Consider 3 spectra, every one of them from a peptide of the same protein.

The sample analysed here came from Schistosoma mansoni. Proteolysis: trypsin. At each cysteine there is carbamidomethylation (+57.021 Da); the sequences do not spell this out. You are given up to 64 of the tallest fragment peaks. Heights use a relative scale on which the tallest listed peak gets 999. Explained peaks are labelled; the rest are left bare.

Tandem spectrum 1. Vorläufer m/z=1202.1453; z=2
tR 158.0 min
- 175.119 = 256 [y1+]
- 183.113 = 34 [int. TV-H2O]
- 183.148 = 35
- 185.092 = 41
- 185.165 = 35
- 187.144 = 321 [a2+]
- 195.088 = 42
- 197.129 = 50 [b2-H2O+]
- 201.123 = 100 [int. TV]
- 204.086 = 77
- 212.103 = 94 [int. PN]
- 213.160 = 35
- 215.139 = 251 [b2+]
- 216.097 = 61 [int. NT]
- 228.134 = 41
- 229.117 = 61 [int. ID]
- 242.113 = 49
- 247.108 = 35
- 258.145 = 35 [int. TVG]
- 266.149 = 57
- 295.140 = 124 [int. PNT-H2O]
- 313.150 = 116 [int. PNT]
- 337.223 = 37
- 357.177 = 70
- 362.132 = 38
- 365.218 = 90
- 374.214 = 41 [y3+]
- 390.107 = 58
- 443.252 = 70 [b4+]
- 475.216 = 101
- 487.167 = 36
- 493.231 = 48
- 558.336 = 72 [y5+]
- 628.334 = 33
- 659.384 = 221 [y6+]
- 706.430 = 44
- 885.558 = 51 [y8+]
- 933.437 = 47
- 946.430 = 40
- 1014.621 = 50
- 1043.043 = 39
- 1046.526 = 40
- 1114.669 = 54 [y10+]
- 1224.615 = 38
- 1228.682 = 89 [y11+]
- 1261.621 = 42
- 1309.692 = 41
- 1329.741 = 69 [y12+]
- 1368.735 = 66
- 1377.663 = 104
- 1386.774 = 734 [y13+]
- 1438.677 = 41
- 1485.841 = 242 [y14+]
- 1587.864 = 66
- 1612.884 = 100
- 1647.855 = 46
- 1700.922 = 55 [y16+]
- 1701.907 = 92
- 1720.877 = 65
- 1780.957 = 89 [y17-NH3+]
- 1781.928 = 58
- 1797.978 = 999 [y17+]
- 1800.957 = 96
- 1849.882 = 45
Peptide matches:
1) TIIDYPNTVGTNTQLITALQAR (near certain)

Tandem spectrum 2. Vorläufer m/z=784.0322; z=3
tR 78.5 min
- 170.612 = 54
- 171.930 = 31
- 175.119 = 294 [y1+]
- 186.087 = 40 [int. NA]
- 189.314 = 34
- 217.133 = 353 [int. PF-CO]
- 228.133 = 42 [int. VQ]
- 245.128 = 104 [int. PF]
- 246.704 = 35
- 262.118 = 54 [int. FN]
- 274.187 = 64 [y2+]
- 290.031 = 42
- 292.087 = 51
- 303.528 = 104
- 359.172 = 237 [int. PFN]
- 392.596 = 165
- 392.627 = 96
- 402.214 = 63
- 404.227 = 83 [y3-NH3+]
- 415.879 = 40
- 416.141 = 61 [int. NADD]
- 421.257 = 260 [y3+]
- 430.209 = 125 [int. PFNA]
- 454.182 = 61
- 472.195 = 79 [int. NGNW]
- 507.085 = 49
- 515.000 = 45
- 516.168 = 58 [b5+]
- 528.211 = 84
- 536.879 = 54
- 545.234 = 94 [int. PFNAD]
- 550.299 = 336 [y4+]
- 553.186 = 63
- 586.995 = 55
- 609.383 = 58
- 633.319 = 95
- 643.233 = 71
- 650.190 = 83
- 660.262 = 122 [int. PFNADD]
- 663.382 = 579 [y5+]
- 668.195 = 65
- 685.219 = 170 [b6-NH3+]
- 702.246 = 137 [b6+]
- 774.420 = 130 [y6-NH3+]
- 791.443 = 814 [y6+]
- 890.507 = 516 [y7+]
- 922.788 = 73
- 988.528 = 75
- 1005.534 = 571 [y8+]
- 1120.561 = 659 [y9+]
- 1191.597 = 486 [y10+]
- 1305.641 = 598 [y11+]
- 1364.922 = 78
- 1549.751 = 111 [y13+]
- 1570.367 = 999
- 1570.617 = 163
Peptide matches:
1) DDNGNWVPFNADDVQLEFVR (near certain)

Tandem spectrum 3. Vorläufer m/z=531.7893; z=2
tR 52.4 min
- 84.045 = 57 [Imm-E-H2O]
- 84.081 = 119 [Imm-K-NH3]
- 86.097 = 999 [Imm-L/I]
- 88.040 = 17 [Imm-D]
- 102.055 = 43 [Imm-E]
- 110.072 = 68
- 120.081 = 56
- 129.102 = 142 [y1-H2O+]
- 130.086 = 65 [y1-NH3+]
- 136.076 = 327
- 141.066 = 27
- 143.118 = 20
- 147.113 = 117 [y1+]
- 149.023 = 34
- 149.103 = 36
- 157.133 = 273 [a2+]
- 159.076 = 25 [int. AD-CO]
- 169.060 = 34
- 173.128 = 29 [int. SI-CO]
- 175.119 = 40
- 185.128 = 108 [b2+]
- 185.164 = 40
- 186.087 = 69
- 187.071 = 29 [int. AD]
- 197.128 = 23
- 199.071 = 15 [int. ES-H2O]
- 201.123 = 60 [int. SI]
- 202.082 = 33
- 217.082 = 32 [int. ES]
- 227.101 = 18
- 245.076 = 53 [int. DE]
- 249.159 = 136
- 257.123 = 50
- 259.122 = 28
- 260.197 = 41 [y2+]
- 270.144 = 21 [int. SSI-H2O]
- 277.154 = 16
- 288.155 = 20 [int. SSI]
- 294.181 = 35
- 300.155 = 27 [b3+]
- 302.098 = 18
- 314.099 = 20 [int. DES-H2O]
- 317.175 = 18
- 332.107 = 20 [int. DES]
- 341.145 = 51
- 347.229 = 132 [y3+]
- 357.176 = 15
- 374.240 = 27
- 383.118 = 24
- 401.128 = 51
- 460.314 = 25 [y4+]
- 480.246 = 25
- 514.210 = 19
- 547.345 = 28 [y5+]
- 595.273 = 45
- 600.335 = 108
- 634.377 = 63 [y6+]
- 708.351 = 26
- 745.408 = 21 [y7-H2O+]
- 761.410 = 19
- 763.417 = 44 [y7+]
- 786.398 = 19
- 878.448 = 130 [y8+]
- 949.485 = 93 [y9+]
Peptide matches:
1) LADESSISLK (near certain)

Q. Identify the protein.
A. Dolichyl-diphosphooligosaccharide--protein glycosyltransferase 48 kDa subunit (G4V7R9).

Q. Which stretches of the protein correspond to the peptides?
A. LADESSISLK (55-64), TIIDYPNTVGTNTQLITALQAR (206-227), DDNGNWVPFNADDVQLEFVR (315-334).

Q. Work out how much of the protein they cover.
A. covered=52; length=432 residues; coverage=12%